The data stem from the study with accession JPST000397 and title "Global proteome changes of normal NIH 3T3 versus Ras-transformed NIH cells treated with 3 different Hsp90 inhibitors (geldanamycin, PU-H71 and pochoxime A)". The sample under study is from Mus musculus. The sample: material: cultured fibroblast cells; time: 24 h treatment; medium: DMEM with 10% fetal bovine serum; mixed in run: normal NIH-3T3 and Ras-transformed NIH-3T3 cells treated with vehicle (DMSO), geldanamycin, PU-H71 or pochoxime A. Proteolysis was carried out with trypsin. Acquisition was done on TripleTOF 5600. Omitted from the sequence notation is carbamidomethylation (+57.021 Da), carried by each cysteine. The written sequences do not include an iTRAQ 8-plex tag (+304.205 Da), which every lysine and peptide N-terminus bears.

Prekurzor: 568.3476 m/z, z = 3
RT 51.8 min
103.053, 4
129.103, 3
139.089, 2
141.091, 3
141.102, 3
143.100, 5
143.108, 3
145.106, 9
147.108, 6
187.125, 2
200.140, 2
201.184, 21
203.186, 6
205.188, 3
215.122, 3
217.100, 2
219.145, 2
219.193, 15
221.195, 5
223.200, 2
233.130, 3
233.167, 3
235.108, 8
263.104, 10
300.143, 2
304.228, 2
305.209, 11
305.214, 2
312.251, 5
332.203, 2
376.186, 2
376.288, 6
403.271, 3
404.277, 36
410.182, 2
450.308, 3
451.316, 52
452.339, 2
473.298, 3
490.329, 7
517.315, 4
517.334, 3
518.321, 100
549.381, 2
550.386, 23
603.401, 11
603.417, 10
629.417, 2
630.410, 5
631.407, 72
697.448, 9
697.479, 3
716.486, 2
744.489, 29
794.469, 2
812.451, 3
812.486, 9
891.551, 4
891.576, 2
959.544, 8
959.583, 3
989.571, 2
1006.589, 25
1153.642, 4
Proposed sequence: VNILFDFVK
Posterior probability: 0.99
Monoisotopic mass: 1702.0279 Da
Mass error: -4.1 ppm
Intensity explained: 69%
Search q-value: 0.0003
Protein match: Eukaryotic translation initiation factor 5 (Eif5, P59325)
Organism: Mus musculus
Peak labels: y1 (451.316) | y2 (550.386) | y3 (697.448) | y4 (812.486) | y5 (959.544) | b1 (404.277) | b2 (518.321) | b3 (631.407) | b4 (744.489) | b5 (891.551) | b6 (1006.589) | b7 (1153.642) | y4-H2O (794.469) | b6-NH3 (989.571) | a1 (376.288) | a2 (490.329) | a3 (603.417) | internal LFD (376.186) | intact tag (305.209)